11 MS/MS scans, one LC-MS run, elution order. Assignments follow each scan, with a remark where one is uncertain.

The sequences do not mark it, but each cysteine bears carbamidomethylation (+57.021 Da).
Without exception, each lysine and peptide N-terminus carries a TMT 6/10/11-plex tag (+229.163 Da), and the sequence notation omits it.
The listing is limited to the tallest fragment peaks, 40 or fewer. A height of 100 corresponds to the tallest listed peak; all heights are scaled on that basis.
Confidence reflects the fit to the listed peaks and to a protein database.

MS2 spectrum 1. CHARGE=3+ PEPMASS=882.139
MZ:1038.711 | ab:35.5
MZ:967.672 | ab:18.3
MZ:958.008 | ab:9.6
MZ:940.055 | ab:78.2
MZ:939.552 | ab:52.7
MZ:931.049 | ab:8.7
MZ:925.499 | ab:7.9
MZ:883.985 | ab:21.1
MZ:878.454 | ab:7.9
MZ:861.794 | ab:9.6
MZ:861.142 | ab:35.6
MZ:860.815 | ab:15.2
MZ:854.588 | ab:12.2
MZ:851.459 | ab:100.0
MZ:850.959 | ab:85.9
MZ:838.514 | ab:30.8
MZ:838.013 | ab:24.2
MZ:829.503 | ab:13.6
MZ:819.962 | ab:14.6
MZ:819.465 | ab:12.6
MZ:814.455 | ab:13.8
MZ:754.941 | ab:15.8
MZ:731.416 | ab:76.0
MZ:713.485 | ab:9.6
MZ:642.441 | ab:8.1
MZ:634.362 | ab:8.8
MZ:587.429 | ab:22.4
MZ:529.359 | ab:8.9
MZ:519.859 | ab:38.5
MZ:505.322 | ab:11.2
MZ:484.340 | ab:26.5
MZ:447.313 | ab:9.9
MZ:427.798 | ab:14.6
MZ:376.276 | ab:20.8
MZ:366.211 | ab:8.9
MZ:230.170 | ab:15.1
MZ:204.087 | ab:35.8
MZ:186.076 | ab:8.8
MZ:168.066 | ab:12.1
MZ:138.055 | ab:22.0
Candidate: KPVALAPEEDEEM(ox)PEEK
Assignment confidence: 99%
Order not fixed by the main ion series: P2-A4, P7-D10
Peak assignments: 230.170: intact tag, 366.211: y4²⁺, 376.276: y1, 427.798: b4²⁺, 484.340: b5²⁺, 505.322: y2, 519.859: b6²⁺, 587.429: b1, 634.362: y3, 731.416: y4, 754.941: b10²⁺, 814.455: y5-CH4SO, 819.465: b11²⁺, 819.962: b11²⁺ M+1, 854.588: b4, 878.454: y5, 883.985: b12²⁺, 967.672: b5, 1038.711: b6

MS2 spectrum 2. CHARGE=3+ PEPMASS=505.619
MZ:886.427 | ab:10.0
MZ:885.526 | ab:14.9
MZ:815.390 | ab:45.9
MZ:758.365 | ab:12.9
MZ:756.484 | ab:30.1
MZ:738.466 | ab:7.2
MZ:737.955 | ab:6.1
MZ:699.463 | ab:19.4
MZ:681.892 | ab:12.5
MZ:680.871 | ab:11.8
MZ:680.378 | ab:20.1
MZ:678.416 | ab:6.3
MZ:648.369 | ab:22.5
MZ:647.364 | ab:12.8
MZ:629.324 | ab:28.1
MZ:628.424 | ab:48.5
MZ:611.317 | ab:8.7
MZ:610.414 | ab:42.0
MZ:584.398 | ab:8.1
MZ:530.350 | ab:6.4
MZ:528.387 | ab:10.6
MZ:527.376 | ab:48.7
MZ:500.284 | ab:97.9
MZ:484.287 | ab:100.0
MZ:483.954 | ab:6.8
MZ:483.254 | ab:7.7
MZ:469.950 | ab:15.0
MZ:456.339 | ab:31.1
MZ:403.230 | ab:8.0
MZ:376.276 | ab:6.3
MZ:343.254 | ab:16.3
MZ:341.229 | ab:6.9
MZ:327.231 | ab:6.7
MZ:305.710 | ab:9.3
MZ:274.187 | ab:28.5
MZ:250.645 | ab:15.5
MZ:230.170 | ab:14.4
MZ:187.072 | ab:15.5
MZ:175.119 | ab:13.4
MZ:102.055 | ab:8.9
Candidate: LLATAGEEPEVR selected as M+1
Assignment confidence: 99%
Order not fixed by the main ion series: none
Peak assignments: 102.055: imm(E), 175.119: y1, 187.072: internal GE, 230.170: intact tag, 250.645: y4²⁺, 274.187: y2, 343.254: b1, 403.230: y3, 456.339: b2, 483.254: y4-NH3, 500.284: y4, 527.376: b3, 610.414: b4-H2O, 611.317: y5-H2O, 628.424: b4, 629.324: y5, 699.463: b5, 738.466: b6-H2O, 756.484: b6, 758.365: y6, 815.390: y7, 885.526: b7, 886.427: y8

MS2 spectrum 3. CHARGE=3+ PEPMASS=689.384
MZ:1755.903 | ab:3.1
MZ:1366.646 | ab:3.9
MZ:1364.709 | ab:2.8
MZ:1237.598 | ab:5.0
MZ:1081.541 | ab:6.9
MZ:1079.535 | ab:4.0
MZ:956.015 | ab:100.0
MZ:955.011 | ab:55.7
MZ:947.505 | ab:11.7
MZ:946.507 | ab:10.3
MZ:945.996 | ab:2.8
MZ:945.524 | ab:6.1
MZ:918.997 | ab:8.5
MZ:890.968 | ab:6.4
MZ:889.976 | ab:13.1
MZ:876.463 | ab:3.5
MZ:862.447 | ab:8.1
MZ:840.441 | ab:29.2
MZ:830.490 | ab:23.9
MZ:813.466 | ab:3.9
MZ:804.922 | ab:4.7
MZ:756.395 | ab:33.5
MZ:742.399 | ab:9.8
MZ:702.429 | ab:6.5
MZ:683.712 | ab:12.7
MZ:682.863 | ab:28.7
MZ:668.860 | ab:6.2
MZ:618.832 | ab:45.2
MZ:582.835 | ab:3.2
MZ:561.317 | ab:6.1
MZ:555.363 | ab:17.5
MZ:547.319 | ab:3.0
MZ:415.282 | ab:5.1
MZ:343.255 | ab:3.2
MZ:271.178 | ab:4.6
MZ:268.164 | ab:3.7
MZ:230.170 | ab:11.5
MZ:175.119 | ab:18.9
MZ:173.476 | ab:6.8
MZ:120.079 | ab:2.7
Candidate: LKEM(diox)EDQFPAVIR
Assignment confidence: 85%
Order not fixed by the main ion series: M4-E5
Peak assignments: 120.079: imm(F), 175.119: y1, 230.170: intact tag, 268.164: internal PAV, 271.178: y2-NH3, 343.255: b1, 415.282: b3²⁺, 555.363: y5, 561.317: b5²⁺, 618.832: b6²⁺, 682.863: b7²⁺, 683.712: precursor-NH3³⁺, 702.429: y6, 756.395: b8²⁺, 804.922: b9²⁺, 813.466: y7-NH3, 830.490: y7, 840.441: b10²⁺, 862.447: y12²⁺, 889.976: b11²⁺, 945.524: y8, 946.507: b12²⁺, 1237.598: y10, 1364.709: b7, 1366.646: y11

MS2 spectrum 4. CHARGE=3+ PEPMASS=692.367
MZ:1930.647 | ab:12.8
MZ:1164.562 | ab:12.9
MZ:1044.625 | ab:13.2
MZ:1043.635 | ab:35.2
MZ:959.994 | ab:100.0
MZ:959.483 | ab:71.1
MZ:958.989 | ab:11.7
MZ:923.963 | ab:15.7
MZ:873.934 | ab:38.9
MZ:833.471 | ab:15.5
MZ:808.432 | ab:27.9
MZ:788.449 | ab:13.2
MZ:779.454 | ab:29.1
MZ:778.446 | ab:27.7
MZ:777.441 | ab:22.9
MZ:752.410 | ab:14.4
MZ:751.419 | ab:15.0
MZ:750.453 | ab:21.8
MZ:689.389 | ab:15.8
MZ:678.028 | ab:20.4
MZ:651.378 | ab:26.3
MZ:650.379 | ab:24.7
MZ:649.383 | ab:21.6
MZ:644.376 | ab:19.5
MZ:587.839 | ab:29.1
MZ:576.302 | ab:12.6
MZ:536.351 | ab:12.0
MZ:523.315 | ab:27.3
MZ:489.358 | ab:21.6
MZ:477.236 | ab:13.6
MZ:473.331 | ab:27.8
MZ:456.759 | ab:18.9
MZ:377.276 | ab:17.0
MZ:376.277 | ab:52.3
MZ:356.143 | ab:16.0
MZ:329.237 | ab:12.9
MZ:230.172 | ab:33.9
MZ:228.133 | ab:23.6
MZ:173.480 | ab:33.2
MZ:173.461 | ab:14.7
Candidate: VTGYTGPEELGACLK + a sodium ion in place of a proton (+21.982 Da) (site open)
Assignment confidence: 90%
Peak assignments: 329.237: b1, 376.277: y1, 489.358: y2, 649.383: y3, 650.379: b4, 751.419: b5, 777.441: y5, 808.432: b6, 873.934: y14²⁺

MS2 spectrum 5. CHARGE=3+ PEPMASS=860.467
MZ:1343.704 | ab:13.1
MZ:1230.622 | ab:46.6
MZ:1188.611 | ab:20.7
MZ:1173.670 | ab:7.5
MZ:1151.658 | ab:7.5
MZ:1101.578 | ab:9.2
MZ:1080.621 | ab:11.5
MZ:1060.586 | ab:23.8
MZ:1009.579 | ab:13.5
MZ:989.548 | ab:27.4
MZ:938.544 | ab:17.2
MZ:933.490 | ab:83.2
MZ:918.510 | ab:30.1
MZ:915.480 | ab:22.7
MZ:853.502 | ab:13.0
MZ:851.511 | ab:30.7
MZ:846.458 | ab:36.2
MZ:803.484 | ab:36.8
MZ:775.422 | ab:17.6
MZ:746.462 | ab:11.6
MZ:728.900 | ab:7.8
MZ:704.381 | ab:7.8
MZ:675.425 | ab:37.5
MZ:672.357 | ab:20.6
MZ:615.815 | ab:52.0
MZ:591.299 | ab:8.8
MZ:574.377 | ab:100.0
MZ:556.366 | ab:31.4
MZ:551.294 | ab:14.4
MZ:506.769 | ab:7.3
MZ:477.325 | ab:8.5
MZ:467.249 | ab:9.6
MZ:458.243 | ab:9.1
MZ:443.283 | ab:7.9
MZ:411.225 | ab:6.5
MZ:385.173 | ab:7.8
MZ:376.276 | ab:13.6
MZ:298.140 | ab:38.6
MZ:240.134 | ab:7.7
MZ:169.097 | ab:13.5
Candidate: AAAIPEAYGDPAAAAASPGPAAALVR selected as M+1
Assignment confidence: 90%
Order not fixed by the main ion series: A1-A3, P5-A7, Y8-D10, P11-A13, P18-R26
Peak assignments: 443.283: b3, 556.366: b4, 851.511: y9, 853.502: b7, 938.544: y10, 1009.579: y11, 1080.621: y12, 1151.658: y13, 1188.611: b10

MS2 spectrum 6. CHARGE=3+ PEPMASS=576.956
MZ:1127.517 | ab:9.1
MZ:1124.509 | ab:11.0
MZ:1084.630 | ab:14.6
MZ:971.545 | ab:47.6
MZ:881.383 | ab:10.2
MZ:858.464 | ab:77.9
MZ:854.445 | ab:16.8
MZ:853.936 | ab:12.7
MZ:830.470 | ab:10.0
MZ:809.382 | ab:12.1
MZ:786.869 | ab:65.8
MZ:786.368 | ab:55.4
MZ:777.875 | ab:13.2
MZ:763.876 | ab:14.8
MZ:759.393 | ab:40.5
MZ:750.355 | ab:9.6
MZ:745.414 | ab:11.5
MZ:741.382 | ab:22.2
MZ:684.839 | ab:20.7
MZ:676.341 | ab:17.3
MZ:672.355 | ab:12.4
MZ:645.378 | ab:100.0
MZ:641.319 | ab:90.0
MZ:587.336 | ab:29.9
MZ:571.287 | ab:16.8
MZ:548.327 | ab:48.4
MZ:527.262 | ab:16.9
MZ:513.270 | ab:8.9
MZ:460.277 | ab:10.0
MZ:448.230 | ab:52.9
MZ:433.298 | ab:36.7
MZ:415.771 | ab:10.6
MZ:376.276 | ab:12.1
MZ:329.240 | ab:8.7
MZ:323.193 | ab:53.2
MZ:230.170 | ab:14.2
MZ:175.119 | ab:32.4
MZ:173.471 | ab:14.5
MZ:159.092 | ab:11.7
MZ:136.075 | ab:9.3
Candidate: VSNGPFAEIDSWR, carrying a sodium ion in place of a proton (+21.982 Da) at an undetermined site
Assignment confidence: 40%
Peak assignments: 159.092: imm(W), 175.119: y1, 230.170: intact tag, 329.240: b1, 448.230: y3, 587.336: b4, 676.341: y5, 881.383: y7-NH3, 1124.509: y9-H2O

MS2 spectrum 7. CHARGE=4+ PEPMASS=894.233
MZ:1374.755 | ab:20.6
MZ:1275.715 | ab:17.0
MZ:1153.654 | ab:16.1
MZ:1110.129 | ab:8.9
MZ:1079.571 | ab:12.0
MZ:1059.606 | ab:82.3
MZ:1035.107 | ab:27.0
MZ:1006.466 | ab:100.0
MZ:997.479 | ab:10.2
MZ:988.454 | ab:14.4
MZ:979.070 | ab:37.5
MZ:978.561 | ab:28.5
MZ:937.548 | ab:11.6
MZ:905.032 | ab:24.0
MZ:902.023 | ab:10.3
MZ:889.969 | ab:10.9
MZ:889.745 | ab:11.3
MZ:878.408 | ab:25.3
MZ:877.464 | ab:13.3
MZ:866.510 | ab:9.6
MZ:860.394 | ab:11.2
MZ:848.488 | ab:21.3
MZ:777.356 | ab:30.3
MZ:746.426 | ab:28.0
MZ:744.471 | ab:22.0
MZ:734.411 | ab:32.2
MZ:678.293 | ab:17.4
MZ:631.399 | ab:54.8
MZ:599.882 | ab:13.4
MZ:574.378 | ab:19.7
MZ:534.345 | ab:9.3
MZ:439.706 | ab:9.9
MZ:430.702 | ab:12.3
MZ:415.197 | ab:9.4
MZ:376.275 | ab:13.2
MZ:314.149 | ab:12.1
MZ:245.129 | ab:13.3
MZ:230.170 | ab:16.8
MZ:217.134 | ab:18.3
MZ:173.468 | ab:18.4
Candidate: CQCVTQP(ox)FSTPFAAKPVVTTMDGPTK selected as M+2
Assignment confidence: 90%
Order not fixed by the main ion series: C1-C3, P7-F8, P11-F12, P16-V18, P24-T25
Peak assignments: 217.134: internal PF-CO, 230.170: intact tag, 245.129: internal PF, 376.275: y1, 574.378: y3, 631.399: y4, 678.293: b3, 746.426: y5, 777.356: b4, 860.394: b5-H2O, 866.510: y12²⁺, 877.464: y6, 878.408: b5, 902.023: y13²⁺, 937.548: y14²⁺, 988.454: b6-H2O, 1006.466: b6, 1059.606: y16²⁺, 1079.571: y8, 1110.129: y17²⁺, 1153.654: y18²⁺, 1374.755: y11

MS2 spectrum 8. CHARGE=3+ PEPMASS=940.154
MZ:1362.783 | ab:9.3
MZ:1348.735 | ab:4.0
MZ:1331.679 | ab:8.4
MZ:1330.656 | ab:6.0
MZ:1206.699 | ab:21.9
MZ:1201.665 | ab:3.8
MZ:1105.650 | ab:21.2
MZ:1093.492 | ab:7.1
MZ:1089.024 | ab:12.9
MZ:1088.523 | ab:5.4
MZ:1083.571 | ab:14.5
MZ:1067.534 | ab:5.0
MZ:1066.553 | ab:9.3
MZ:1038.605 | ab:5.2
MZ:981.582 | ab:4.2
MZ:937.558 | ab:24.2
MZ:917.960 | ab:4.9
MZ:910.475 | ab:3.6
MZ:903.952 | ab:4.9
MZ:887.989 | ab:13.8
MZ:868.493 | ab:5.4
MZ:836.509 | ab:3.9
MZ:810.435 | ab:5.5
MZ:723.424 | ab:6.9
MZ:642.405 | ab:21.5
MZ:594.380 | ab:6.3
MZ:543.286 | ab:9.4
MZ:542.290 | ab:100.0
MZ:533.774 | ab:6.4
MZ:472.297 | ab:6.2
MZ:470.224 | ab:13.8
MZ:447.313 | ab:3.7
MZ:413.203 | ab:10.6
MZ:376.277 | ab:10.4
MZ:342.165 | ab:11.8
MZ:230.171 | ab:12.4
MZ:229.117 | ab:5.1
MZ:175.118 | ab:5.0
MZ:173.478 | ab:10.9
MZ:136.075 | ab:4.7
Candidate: LEAVPELGYFPSSDPPRGEVCIR selected as M+1
Assignment confidence: 90%
Order not fixed by the main ion series: L1-E2, A3-V4, P5-E6, P11-D14, P15-I22
Peak assignments: 136.075: imm(Y), 175.118: y1, 229.117: internal EV, 230.171: intact tag, 472.297: b2, 533.774: y9-NH3²⁺, 542.290: y9²⁺, 642.405: b4, 868.493: b6, 981.582: b7, 1038.605: b8, 1066.553: y9-NH3, 1083.571: y9, 1088.523: y19²⁺, 1089.024: y19²⁺ M+1, 1201.665: b9, 1348.735: b10

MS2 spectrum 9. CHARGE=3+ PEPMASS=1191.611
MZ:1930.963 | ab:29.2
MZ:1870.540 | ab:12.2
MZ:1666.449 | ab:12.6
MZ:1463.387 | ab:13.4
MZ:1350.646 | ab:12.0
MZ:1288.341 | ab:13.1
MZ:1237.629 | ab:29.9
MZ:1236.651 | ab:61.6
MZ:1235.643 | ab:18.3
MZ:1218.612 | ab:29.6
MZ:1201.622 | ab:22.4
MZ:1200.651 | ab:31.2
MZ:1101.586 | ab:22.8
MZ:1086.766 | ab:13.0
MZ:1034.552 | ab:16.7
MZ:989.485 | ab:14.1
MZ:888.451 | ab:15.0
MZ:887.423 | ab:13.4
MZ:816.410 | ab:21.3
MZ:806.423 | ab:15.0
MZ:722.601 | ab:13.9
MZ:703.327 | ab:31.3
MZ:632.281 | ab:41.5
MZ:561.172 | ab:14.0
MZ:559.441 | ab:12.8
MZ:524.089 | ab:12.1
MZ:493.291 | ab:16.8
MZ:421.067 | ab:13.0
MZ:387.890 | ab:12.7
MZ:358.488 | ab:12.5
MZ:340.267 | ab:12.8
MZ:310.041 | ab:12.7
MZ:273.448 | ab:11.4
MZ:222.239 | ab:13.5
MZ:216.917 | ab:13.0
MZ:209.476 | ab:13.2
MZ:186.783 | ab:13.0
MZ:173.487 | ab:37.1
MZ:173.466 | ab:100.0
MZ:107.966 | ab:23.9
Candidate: AYINN(deam)LDTTPGTGPDGLAGTNVVLTALAPECAR
Assignment confidence: 50%
Other candidates: AYIN(deam)NLDTTPGTGPDGLAGTNVVLTALAPECAR, probability 35%
Localization is not certain.
Peak assignments (best match): 632.281: y5, 703.327: y6, 806.423: b5, 816.410: y7, 887.423: y8, 1034.552: b7, 1101.586: y10, 1200.651: y11, 1218.612: b9-H2O, 1236.651: b9, 1930.963: b17

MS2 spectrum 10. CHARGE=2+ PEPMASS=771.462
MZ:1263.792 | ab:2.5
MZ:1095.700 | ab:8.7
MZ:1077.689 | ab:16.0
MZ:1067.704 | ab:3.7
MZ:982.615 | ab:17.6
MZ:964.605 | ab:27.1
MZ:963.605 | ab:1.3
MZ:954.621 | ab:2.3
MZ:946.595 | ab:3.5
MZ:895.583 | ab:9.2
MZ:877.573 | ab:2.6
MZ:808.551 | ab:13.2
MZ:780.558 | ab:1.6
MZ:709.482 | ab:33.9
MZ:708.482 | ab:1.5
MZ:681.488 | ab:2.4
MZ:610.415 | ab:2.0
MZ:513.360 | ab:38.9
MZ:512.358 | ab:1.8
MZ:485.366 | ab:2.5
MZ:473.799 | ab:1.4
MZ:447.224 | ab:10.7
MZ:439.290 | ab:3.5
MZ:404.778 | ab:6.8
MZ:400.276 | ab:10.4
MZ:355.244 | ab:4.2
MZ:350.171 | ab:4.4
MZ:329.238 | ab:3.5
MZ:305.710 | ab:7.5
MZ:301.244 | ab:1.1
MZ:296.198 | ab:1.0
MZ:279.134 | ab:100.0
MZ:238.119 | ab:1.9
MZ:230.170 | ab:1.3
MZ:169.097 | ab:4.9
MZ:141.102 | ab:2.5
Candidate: VALPVVSSIPAPY
Assignment confidence: 99%
Order not fixed by the main ion series: P12-Y13
Peak assignments: 141.102: internal PA-CO, 169.097: internal PA, 230.170: intact tag, 279.134: y2, 296.198: internal PVV, 301.244: a1, 329.238: b1, 350.171: y3, 400.276: b2, 447.224: y4, 485.366: a3, 513.360: b3, 610.415: b4, 681.488: a5, 709.482: b5, 780.558: a6, 808.551: b6, 877.573: b7-H2O, 895.583: b7, 954.621: a8, 964.605: b8-H2O, 982.615: b8, 1067.704: a9, 1077.689: b9-H2O, 1095.700: b9, 1263.792: b11

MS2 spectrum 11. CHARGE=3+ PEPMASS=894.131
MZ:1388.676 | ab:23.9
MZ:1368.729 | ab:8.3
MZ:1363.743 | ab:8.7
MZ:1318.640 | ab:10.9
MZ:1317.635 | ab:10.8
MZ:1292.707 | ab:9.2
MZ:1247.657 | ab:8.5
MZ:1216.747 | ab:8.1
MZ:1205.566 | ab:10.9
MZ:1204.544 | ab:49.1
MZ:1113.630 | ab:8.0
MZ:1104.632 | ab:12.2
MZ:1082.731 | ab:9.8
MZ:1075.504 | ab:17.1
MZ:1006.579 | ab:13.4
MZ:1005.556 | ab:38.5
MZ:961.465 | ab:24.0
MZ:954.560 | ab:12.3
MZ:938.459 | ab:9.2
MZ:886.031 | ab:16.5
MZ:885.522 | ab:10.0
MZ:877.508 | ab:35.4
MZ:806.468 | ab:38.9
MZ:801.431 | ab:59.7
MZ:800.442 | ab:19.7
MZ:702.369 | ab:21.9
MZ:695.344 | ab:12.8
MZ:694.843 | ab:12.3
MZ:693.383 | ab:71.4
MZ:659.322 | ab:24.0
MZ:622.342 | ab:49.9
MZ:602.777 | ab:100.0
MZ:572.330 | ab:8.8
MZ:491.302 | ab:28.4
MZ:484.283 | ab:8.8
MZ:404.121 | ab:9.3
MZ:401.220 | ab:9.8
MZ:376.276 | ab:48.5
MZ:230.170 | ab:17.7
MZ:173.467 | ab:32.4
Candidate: TN(deam)QQVCNELASTVQALAMDK
Assignment confidence: 80%
Other candidates: TNQ(deam)QVCNELASTVQALAMDK, probability 10%; TNQQ(deam)VCNELASTVQALAMDK, probability 10%
Localization is not certain.
Peak assignments (best match): 230.170: intact tag, 376.276: y1, 404.121: internal CNE, 491.302: y2, 622.342: y3, 693.383: y4, 702.369: b4, 801.431: b5, 806.468: y5, 877.508: y6, 961.465: b6, 1005.556: y7, 1075.504: b7, 1104.632: y8, 1204.544: b8, 1292.707: y10, 1317.635: b9, 1318.640: b9 M+1, 1363.743: y11, 1388.676: b10

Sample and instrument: Sample from Chlamydomonas reinhardtii. Sample details: material: extracellular vesicles from culture medium. The digestion used trypsin. MS2 spectra: HCD, acquired on Orbitrap Fusion.